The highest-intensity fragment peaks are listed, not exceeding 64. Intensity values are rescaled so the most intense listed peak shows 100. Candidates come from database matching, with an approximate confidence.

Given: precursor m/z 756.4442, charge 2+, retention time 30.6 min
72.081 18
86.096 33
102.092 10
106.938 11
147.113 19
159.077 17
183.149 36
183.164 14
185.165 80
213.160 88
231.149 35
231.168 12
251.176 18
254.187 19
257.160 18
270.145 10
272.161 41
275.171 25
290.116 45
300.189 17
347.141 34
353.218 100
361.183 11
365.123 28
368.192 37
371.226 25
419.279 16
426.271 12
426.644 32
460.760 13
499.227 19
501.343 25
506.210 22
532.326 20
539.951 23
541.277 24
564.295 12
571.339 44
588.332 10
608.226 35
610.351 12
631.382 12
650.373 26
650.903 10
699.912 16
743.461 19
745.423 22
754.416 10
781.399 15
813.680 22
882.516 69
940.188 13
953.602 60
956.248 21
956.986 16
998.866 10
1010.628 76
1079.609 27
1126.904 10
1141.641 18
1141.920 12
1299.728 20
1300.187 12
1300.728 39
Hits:
1. IVSAMGPILEILQK [99%]
Monoisotopic mass: 1510.8793 Da; Share of listed intensity explained: 54%; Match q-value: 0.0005; Protein's organism: Equus caballus
Annotation: y1 +K 147.11; y2 +Q 275.17; y4 +IL 501.34; y6 +LE 743.46; y8 +PI 953.60; y9 +G 1010.63; y10(2+) +M 571.34; y12 +SA 1299.73; y12(2+) 650.37; y13(2+) +V 699.91; b2 +IV 213.16; b3 +S 300.19; b4 +A 371.23; b9 882.52; y2-H2O 257.16; b4-H2O 353.22; b6-H2O 541.28; a2 185.17; internal SA 159.08; internal SAM 290.12; internal SAMG 347.14; Imm-V 72.08; Imm-L/I 86.10

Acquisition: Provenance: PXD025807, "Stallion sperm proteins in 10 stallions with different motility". Sample origin: Equus caballus. Sample conditions: material: spermatozoa; method: reversed-phase UHPLC, positive ESI, Q-TOF, auto MS/MS, label-free. For digestion, trypsin was used. Note that fragmentation was by CID.